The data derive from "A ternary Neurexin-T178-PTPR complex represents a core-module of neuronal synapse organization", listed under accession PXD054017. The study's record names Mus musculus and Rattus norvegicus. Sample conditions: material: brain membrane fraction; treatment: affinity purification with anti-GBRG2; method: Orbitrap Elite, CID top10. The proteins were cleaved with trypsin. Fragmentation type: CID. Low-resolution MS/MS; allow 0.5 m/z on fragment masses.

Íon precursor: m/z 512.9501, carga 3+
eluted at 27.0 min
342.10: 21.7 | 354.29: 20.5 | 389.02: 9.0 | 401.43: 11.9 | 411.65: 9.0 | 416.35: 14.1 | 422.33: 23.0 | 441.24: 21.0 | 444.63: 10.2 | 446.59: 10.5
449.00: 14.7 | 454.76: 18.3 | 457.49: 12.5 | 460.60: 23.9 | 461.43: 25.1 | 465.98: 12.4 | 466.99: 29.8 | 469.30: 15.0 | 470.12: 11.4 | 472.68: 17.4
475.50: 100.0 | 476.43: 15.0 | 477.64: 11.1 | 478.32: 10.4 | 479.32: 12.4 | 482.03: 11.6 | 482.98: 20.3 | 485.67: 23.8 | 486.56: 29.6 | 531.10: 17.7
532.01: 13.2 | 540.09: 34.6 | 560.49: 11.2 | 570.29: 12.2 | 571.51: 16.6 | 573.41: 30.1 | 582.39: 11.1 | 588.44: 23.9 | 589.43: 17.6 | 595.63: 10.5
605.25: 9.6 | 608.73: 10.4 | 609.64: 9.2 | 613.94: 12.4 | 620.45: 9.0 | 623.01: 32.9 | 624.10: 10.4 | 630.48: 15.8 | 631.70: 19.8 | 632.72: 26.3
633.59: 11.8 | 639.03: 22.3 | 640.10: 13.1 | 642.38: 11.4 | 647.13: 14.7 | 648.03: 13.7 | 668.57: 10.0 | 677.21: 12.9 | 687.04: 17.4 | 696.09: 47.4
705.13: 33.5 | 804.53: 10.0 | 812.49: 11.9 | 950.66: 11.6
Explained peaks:
- 588.44: y5
- 950.66: y9
- 540.09: y10^2 +K
- 812.49: b8
- 582.39: b11^2 +HLT
- 696.09: b13^2 +VK
- 342.10: b3-H2O
- 573.41: b11-H2O^2
- 623.01: b12-H2O^2
- 475.50: b9^2 or y4
Potential peptides:
1. (fo)-EDSVKPGAHLTVKK, more likely than not
2. EDS(fo)VKPGAHLTVKK, less likely
Positional isomers that this scan does not fully resolve.